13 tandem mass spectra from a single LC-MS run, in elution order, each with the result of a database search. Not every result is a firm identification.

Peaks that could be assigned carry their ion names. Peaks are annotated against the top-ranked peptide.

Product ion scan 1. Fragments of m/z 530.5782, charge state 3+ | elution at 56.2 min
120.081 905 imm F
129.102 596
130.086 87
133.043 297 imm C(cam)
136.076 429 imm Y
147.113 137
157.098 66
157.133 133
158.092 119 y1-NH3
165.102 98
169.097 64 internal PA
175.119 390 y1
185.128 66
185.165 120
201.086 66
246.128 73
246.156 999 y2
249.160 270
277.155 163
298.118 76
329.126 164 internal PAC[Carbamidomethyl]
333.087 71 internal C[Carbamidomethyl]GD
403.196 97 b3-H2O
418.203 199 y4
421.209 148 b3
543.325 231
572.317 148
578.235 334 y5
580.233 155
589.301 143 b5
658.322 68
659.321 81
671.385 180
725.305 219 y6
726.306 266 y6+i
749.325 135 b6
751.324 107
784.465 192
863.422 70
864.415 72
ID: KYEPAC[Carbamidomethyl]IFC[Carbamidomethyl]GDAR selected as M+3
Estimated probability: 99%
PTMs: carbamidomethylation on C6 and carbamidomethylation on C9

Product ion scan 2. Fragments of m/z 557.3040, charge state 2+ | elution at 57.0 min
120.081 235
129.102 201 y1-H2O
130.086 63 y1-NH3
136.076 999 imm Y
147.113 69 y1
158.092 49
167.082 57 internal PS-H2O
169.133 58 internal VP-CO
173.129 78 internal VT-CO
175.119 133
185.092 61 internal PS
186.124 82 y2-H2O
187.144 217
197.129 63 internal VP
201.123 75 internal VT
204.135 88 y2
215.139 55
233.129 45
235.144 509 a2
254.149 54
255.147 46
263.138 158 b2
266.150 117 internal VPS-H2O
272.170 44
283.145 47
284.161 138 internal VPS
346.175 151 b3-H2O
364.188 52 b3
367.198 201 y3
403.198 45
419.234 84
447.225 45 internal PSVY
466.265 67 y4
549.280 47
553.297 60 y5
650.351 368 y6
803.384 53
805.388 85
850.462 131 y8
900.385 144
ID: YVTVPSVYGK selected as M+1
Estimated probability: 99%
PTMs: none

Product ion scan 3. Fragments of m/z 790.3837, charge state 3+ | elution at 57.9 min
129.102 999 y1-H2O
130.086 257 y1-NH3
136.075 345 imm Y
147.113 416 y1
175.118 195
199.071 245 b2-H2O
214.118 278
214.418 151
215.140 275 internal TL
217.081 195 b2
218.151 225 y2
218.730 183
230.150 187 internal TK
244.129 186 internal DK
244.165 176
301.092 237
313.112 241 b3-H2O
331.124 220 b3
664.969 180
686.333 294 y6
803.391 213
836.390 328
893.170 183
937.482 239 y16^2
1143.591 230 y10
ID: DTNYC[Carbamidomethyl]TLDKIEVTKHEAMAK selected as M+2
Estimated probability: 90%
PTMs: carbamidomethylation on C5

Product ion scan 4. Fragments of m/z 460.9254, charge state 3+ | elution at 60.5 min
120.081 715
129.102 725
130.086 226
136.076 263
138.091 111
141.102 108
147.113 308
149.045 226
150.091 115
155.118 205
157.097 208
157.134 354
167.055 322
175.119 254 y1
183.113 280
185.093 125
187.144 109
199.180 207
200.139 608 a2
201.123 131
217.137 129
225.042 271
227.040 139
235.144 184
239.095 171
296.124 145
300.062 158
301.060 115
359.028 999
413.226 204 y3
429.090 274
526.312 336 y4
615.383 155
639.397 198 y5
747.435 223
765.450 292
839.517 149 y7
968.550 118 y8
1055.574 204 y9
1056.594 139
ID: NLPSESLIITHR selected as M+1
Estimated probability: 98%
PTMs: none

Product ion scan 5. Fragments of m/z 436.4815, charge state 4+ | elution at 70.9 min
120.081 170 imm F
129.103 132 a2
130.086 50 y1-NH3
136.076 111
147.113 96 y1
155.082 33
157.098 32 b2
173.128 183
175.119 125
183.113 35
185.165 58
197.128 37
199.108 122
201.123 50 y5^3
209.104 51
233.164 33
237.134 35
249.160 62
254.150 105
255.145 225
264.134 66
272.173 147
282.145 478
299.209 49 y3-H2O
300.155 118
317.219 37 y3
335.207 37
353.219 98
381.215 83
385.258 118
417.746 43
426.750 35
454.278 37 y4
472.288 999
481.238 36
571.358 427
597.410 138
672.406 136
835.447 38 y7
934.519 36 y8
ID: VGSQLDAHVFSFHAVK selected as M+1
Estimated probability: 90%
PTMs: none

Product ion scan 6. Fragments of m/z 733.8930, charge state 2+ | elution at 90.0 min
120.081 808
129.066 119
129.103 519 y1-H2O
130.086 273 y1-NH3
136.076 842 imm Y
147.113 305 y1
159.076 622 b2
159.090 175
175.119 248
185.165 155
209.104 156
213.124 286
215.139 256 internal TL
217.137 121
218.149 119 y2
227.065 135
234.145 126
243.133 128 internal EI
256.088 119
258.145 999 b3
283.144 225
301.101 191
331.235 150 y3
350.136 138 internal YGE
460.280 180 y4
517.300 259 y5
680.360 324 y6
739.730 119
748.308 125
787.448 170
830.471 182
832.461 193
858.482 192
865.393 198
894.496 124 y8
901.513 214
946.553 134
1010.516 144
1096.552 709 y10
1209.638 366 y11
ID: TGVISDTLYGEIAK
Estimated probability: 99%
PTMs: none
Cleavage: one end was not made by the enzyme

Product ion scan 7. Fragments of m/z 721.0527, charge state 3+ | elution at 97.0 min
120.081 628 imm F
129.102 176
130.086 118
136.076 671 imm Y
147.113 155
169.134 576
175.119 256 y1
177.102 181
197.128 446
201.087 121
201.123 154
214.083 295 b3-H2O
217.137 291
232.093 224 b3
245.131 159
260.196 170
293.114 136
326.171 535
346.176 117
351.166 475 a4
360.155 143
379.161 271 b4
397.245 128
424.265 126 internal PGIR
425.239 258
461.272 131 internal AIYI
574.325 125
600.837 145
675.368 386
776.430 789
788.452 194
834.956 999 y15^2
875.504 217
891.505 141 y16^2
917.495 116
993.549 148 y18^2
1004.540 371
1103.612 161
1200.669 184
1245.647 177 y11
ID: SSGFIPGIRPGEPTAIYIER selected as M+1
Estimated probability: 90%
PTMs: none

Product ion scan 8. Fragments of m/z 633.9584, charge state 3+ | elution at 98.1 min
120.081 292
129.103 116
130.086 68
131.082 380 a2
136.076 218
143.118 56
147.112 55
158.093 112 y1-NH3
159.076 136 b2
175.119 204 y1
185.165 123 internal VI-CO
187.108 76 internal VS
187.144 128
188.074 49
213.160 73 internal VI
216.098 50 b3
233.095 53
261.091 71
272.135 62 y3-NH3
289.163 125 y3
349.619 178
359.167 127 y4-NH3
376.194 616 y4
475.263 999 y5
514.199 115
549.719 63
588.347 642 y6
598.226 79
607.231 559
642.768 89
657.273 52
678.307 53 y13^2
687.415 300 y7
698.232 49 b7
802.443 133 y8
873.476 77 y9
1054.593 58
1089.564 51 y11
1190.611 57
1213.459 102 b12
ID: SAGDTIDISEADVIVSGGR with a calcium ion in place of two protons (+37.947 Da); the site is not settled
Estimated probability: 90%

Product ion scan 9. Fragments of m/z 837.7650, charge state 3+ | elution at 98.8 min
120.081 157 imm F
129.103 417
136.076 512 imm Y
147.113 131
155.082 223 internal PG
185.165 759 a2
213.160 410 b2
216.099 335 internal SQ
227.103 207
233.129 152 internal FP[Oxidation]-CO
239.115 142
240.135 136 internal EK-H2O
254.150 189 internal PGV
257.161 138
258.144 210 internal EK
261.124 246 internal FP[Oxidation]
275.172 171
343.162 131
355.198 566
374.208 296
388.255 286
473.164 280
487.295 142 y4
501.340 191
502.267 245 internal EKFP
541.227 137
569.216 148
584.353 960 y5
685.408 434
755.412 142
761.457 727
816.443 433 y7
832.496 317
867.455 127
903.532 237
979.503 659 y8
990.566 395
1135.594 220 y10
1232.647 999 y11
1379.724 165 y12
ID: VLSQGEFP[Oxidation]EKFPGVYMTPAQLR selected as M+1
Estimated probability: 60%

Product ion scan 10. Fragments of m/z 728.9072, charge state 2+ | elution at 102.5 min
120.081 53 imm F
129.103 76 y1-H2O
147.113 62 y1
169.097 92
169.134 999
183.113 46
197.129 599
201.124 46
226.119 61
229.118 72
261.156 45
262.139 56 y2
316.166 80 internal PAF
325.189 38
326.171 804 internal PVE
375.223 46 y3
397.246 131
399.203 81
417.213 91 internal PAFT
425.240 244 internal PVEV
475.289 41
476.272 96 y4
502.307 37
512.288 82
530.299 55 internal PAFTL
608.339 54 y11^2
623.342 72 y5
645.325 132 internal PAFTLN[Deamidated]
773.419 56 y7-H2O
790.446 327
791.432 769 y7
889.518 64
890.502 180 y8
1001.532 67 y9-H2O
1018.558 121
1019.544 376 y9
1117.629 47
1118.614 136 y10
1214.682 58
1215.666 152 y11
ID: AGIPVEVPAFTLN[Deamidated]K
Estimated probability: 95%
PTMs: deamidation on N13

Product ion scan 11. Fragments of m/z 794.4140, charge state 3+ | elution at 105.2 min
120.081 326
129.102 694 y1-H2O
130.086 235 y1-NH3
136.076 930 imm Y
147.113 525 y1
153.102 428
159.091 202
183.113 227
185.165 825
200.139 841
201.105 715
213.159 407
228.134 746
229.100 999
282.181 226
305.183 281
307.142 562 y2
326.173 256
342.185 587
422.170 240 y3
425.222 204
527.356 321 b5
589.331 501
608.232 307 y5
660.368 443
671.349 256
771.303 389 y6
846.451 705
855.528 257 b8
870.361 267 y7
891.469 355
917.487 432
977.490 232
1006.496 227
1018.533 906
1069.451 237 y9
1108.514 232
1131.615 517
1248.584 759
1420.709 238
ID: KLTAILTNLQNTAQVYADDC[Carbamidomethyl]K selected as M+1
Estimated probability: 85%
PTMs: carbamidomethylation on C20

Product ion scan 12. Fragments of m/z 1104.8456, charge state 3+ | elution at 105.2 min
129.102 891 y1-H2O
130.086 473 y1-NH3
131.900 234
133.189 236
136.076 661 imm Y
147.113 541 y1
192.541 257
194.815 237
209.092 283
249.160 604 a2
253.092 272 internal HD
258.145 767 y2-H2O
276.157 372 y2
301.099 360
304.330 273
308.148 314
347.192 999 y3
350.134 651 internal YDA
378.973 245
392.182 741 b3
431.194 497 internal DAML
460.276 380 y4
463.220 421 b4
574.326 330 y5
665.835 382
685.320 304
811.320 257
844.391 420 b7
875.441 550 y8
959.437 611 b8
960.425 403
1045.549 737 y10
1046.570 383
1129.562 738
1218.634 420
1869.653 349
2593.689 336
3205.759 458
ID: IYDAMLHDGLIDSFNN[Deamidated]YHM[Oxidation]GITAENIAEK
Estimated probability: 35%
Next best: IYDAMLHDGLIDSFN[Deamidated]NYHM[Oxidation]GITAENIAEK, probability 30%; IYDAMLHDGLIDSFNNYHM[Oxidation]GITAENIAEK selected as M+1, probability 20%

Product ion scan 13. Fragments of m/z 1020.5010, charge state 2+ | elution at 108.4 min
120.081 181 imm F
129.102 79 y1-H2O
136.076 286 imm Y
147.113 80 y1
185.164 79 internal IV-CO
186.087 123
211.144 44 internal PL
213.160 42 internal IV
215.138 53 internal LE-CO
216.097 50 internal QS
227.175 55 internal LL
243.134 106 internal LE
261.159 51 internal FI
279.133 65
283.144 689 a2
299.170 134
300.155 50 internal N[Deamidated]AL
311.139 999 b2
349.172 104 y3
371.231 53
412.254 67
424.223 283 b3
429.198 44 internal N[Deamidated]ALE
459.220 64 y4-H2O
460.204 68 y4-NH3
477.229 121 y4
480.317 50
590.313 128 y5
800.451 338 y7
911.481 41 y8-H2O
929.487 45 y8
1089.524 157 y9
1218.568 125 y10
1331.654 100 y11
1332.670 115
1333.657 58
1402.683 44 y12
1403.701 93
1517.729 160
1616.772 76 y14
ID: YFIVN[Deamidated]ALEC[Carbamidomethyl]EPLLQSDK
Estimated probability: 99%
PTMs: deamidation on N5 and carbamidomethylation on C9

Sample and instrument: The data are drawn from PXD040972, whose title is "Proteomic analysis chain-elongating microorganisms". Experimental condition: organism: Clostridium kluyveri-dominated enrichment culture; material: cell pellet; medium: mineral medium. enzyme=trypsin. The spectra come from Q Exactive, and fragmentation was by HCD.